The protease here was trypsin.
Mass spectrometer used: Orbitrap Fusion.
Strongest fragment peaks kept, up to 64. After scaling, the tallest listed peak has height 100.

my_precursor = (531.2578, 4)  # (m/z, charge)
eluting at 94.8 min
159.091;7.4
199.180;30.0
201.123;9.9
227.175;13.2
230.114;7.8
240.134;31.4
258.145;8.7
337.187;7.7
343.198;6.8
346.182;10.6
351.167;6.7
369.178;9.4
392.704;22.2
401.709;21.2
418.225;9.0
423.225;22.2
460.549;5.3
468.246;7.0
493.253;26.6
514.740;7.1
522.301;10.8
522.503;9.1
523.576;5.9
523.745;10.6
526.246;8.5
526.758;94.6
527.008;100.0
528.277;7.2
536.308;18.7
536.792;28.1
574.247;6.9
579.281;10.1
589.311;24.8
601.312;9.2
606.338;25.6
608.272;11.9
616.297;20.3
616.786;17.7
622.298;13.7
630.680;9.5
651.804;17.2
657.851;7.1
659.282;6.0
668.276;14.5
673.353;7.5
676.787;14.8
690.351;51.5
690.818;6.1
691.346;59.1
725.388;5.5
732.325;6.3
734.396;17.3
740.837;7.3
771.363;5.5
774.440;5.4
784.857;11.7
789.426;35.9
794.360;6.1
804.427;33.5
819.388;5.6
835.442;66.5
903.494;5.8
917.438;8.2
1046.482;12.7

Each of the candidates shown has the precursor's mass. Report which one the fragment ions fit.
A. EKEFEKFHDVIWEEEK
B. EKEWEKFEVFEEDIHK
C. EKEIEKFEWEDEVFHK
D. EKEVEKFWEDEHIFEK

Candidate D, EKEVEKFWEDEHIFEK.

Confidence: 0.99
Fragment ions:
423.225 → y(3)
536.308 → y(4)
337.187 → y(5)²⁺
401.709 → y(6)²⁺
917.438 → y(7)
1046.482 → y(8)
523.745 → y(8)²⁺
616.786 → y(9)²⁺
460.549 → y(10)³⁺
579.281 → y(13)³⁺
622.298 → y(14)³⁺
258.145 → b(2)
616.297 → b(14)³⁺
392.704 → y(6)-H2O²⁺
514.740 → y(8)-H2O²⁺
608.272 → y(9)-NH3²⁺
240.134 → b(2)-H2O
369.178 → b(3)-H2O
468.246 → b(4)-H2O
725.388 → b(6)-H2O
651.804 → b(10)-H2O²⁺
784.857 → b(12)-H2O²⁺
526.758 → precursor-H2O⁴⁺
527.008 → precursor-NH3⁴⁺
159.091 → Imm-W